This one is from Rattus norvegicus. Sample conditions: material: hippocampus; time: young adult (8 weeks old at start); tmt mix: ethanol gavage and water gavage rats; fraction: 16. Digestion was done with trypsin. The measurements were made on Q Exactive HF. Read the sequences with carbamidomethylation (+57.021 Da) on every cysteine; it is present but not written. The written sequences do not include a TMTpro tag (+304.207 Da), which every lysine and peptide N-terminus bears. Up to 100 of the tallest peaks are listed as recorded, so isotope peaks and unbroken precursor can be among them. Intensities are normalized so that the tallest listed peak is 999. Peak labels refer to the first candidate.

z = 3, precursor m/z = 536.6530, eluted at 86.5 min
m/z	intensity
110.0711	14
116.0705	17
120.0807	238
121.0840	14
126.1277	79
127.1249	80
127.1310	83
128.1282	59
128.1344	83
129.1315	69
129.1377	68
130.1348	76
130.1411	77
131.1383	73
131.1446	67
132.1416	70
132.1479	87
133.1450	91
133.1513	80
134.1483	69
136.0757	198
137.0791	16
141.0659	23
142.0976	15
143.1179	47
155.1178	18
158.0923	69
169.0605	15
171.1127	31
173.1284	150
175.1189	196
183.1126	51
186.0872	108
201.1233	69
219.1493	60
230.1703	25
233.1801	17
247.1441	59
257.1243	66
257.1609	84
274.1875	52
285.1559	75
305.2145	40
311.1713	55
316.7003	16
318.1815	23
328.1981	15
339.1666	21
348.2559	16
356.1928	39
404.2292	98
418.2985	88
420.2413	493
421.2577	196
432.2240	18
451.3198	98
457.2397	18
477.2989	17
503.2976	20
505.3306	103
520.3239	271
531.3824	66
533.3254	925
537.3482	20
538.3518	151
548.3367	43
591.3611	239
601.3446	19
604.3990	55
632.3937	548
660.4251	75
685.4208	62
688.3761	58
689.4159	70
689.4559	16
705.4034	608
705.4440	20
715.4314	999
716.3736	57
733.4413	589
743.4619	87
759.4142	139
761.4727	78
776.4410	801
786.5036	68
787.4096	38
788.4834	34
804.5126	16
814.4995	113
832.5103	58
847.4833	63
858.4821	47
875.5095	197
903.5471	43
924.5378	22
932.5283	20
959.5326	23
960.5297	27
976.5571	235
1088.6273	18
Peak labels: [(175.1189, "y1+ +R"), (274.1875, "y2+ +V"), (421.2577, "y3+ +F"), (520.3239, "y4+ +V"), (591.3611, "y5+ +A"), (705.4034, "y6+ +N"), (776.4410, "y7+ +A"), (875.5095, "y8+ +V"), (976.5571, "y9+ +T"), (420.2413, "b1+ +D"), (533.3254, "b2+ +I"), (632.3937, "b3+ +V"), (733.4413, "b4+ +T"), (832.5103, "b5+ +V"), (903.5471, "b6+ +A"), (1088.6273, "b8+ +NA"), (158.0923, "y1-NH3+"), (257.1609, "y2-NH3+"), (404.2292, "y3-NH3+"), (503.2976, "y4-NH3+"), (688.3761, "y6-NH3+"), (759.4142, "y7-NH3+"), (858.4821, "y8-NH3+"), (959.5326, "y9-NH3+"), (715.4314, "b4-H2O+"), (814.4995, "b5-H2O+"), (505.3306, "a2+"), (604.3990, "a3+"), (705.4440, "a4+"), (804.5126, "a5+"), (143.1179, "internal-VA-CO"), (171.1127, "internal-VA"), (173.1284, "internal-VT-CO"), (183.1126, "internal-VT-H2O"), (186.0872, "internal-AN"), (201.1233, "internal-VT"), (219.1493, "internal-VF-CO"), (247.1441, "internal-VF"), (257.1243, "internal-ANA"), (285.1559, "internal-VAN"), (318.1815, "internal-AVF"), (356.1928, "internal-VANA"), (432.2240, "internal-NAVF"), (120.0807, "Imm-F"), (305.2145, "cleaved tag"), (126.1277, "reporter ion"), (127.1249, "reporter ion"), (127.1310, "reporter ion"), (128.1282, "reporter ion"), (128.1344, "reporter ion"), (129.1315, "reporter ion"), (129.1377, "reporter ion"), (130.1348, "reporter ion"), (130.1411, "reporter ion"), (131.1383, "reporter ion"), (131.1446, "reporter ion"), (132.1416, "reporter ion"), (132.1479, "reporter ion"), (133.1450, "reporter ion"), (133.1513, "reporter ion"), (134.1483, "reporter ion"), (121.0840, "Imm-F isotope"), (960.5297, "y9-NH3+ isotope")]
Matches: {"DIVTVANAVFVR": "99%"}
Calculated monoisotopic mass: 1606.9367 Da | Bonds covered: 11 of 11 | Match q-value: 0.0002 | Protein match: Glia-derived nexin (Serpine2, P07092) | Protein positions: 106-117 | Precursor neutral mass: 1606.937 Da | Order not shown by the fragments: none